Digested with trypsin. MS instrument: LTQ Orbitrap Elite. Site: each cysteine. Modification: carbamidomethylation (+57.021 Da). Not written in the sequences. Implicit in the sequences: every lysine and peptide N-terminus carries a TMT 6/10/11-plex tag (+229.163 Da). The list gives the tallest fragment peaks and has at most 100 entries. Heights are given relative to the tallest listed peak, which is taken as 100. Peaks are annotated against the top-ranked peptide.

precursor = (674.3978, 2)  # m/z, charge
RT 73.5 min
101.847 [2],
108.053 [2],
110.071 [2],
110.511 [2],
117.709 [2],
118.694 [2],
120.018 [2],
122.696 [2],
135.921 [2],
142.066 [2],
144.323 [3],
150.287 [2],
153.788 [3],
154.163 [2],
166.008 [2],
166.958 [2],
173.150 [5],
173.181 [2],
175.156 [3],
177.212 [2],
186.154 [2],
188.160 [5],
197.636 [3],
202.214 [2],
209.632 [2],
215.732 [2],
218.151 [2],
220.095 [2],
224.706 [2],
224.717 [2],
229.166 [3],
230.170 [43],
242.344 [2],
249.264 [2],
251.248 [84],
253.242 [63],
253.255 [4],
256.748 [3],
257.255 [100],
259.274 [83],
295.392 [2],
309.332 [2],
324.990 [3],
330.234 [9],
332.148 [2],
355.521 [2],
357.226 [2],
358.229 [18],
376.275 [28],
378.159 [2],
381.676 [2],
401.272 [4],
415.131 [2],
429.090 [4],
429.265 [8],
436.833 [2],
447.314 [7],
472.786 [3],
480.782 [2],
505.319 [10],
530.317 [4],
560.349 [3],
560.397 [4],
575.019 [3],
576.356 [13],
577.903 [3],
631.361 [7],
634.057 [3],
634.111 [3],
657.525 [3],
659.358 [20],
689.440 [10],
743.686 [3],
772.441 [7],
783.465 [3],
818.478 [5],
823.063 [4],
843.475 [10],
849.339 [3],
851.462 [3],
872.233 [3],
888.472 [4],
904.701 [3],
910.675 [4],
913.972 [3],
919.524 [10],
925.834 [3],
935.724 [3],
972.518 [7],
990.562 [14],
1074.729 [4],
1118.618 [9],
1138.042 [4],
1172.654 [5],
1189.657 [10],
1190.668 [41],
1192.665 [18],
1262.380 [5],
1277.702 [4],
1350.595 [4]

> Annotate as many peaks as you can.
y1 +K = 376.275 | y2 +E = 505.319 | y3 +A = 576.356 | y4 +L = 689.440 | y5 +E = 818.478 | y6 +T = 919.524 | y7 +A = 990.562 | b1 +Q = 358.229 | b2 +A = 429.265 | b3 +T = 530.317 | b4 +E = 659.358 | b5 +L = 772.441 | b6 +A = 843.475 | b7 +E = 972.518 | a1 = 330.234 | a2 = 401.272 | a4 = 631.361 | cleaved tag = 230.170

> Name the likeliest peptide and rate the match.
QATELAEK
Match confidence: 0.99

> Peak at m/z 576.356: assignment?
mz=576.356; ion=y3; description=the last 3 residues (AEK), charge 1+

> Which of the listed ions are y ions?
y1, y2, y3, y4, y5, y6 and y7.

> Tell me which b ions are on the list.
b1, b2, b3, b4, b5, b6 and b7.